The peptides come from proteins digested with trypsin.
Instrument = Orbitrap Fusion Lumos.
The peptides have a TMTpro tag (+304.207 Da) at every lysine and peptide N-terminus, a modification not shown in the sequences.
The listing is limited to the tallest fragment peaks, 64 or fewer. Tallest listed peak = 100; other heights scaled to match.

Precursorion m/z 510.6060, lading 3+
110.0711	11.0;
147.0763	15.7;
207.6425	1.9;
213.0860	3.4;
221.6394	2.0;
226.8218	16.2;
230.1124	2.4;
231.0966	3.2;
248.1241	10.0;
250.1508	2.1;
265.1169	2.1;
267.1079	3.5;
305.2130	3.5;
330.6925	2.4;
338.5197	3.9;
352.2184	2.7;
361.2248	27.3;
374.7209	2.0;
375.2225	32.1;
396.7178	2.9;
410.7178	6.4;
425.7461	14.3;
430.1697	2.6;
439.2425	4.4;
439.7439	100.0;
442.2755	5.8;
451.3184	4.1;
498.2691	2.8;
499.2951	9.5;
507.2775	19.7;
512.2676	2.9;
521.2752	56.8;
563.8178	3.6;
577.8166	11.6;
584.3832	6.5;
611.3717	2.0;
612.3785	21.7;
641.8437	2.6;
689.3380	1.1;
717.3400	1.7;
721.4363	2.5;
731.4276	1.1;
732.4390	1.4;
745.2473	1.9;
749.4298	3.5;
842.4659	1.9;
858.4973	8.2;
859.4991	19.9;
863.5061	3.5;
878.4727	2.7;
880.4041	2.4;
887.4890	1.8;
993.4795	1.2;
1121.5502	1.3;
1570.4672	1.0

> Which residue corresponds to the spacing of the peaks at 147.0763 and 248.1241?
The gap is 101.0478, which matches threonine (T), residue mass 101.0477.

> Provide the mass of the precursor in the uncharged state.
It is 1528.796 Da, since (m/z − 1.00728) × 3 gives that value.

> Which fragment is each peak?
147.0763 (y1), 248.1241 (y2), 442.2755 (b1), 221.6394 (b1 2+), 499.2951 (b2), 250.1508 (b2 2+), 612.3785 (b3), 749.4298 (b4), 375.2225 (b4 2+), 878.4727 (b5), 439.7439 (b5 2+), 521.2752 (b6 2+), 577.8166 (b7 2+), 641.8437 (b8 2+), 230.1124 (y2-H2O), 231.0966 (y2-NH3), 731.4276 (b4-H2O), 512.2676 (b6-H2O 2+), 584.3832 (a3), 267.1079 (int HE), 430.1697 (int HEY), 110.0711 (immonium H), 305.2130 (whole tag)

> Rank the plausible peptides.
HGLHEYLQTQ (prob. 0.99)